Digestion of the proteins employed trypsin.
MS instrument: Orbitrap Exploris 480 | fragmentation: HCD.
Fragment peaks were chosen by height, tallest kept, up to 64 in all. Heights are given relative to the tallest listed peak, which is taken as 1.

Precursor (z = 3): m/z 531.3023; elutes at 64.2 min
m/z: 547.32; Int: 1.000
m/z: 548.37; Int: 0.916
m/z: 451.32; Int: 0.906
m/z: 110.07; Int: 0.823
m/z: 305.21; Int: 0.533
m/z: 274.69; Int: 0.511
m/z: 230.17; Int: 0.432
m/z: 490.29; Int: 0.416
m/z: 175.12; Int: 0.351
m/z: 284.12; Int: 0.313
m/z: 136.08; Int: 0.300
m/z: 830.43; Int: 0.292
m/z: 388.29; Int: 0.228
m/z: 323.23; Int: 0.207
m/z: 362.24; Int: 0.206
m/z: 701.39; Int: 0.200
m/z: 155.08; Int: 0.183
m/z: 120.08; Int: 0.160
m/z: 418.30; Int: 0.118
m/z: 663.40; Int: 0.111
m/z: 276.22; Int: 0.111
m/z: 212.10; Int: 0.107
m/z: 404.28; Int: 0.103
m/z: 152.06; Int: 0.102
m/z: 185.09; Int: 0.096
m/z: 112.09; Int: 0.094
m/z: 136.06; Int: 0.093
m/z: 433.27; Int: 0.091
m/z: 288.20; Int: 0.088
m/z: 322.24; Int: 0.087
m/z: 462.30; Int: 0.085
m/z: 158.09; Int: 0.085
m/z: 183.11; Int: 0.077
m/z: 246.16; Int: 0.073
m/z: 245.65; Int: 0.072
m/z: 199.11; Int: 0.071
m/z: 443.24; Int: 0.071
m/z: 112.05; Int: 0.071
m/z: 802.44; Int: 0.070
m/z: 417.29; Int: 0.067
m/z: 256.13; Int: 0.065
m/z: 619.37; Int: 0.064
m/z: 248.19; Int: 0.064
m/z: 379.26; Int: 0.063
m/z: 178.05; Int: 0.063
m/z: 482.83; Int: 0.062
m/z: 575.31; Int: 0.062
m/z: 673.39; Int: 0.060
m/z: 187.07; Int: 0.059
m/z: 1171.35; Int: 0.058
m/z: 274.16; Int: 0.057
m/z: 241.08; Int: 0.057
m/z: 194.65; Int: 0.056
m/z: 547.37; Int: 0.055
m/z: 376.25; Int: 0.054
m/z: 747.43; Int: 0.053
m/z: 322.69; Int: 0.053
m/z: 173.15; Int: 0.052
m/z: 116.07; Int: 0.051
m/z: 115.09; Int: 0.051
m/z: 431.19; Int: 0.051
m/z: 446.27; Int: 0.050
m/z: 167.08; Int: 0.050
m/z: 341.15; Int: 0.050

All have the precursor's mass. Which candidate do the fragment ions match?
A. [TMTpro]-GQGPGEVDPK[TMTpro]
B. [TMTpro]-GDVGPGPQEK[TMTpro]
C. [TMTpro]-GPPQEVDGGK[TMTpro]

Chosen: A ([TMTpro]-GQGPGEVDPK[TMTpro]).

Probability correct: 99%
Ion assignments:
internal GP 155.08
internal GE 187.07
internal GPG 212.10
y2++ 274.69
internal PGE 284.12
intact tag 305.21
internal GPGE 341.15
b1 362.24
y1 451.32
a2 462.30
b2 490.29
b3 547.32
y2 548.37
y3 663.40
b5 701.39
a6 802.44
b6 830.43